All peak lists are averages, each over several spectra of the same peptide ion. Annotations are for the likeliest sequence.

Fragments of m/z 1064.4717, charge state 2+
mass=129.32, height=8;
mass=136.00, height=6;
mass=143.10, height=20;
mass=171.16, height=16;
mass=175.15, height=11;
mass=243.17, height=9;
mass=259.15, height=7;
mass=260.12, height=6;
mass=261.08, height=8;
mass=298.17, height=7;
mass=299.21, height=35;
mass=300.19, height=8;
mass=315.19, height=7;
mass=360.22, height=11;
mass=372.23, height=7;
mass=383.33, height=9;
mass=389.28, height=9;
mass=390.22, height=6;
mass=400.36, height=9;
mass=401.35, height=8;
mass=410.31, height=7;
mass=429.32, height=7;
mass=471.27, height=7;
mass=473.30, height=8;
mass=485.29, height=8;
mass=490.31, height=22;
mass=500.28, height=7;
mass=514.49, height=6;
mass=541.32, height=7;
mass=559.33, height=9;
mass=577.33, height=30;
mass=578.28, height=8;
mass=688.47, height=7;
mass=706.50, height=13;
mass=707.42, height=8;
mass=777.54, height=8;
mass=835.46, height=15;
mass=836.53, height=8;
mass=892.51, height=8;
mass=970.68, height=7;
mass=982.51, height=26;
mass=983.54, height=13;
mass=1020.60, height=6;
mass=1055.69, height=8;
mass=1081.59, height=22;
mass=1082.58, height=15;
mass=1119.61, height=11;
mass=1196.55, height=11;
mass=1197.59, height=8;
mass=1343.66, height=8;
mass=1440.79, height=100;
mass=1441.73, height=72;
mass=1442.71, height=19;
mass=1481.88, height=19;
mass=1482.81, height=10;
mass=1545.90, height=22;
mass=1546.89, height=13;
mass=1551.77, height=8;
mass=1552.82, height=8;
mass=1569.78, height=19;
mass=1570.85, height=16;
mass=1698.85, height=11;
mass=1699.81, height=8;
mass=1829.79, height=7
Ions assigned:
1440.79 y12
1441.73 y12 13C
299.21 b3
577.33 y5
982.51 y8
490.31 y4
1081.59 y9
143.10 a2
1569.78 y13
1570.85 y13 13C
171.16 b2
835.46 y7
1082.58 y9 13C
983.54 y8 13C
706.50 y6
1698.85 y14
1196.55 y10
175.15 y1
559.33 b5
1699.81 y14 13C
1552.82 y13-NH3
1055.69 precursor-H2O++
578.28 y5 13C
1197.59 y10 13C
473.30 y4-NH3
1343.66 y11
836.53 y7 13C
970.68 y16-H2O++
1829.79 y15
541.32 b5-H2O
Call: GIQMEEPFDVFEESPSMR, 99%
Modifications: none; Theoretical neutral mass: 2126.9289 Da; Order not fixed by the main ion series: G1-I2, P15-M17

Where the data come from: The specimen is from Zea mays. Fragmentation used: HCD. Fragments were measured at unit resolution, so match them within 0.5 m/z.